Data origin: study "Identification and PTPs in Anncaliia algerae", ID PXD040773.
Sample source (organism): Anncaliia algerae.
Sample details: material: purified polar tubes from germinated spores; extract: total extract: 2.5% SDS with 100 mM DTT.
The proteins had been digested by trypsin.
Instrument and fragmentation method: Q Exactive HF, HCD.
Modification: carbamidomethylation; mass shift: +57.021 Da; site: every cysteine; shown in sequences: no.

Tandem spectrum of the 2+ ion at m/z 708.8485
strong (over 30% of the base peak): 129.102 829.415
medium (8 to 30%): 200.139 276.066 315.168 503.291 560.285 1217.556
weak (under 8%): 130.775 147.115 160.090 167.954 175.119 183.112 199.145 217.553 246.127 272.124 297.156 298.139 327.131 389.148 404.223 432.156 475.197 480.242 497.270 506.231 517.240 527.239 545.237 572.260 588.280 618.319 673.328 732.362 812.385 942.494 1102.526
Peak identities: y1+ = 175.119, y3+ = 404.223, y4+ = 503.291, y5+ = 618.319, y6+ = 732.362, y7+ = 829.415, y8+ = 942.494, y9+ = 1102.526, y10+ = 1217.556, y11++ = 673.328, b2+ = 200.139, b3+ = 315.168, b4+ = 475.197, b5+ = 588.280, y7-NH3+ = 812.385, b2-NH3+ = 183.112, b3-H2O+ = 297.156, b3-NH3+ = 298.139, a5+ = 560.285, internal DC = 276.066, internal PND = 327.131, internal DCI = 389.148, internal KDCI = 517.240
Shortlist:
  AKDCIPNDVTQR (0.99)
Precursor mass error: -0.2 ppm
Matched intensity: 74%
Cleavages seen: 10 of 11
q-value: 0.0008
Source protein: Ricin B lectin domain-containing protein (H312_02904, A0A059EYA7)
Position in protein: 130-141
Species: Anncaliia algerae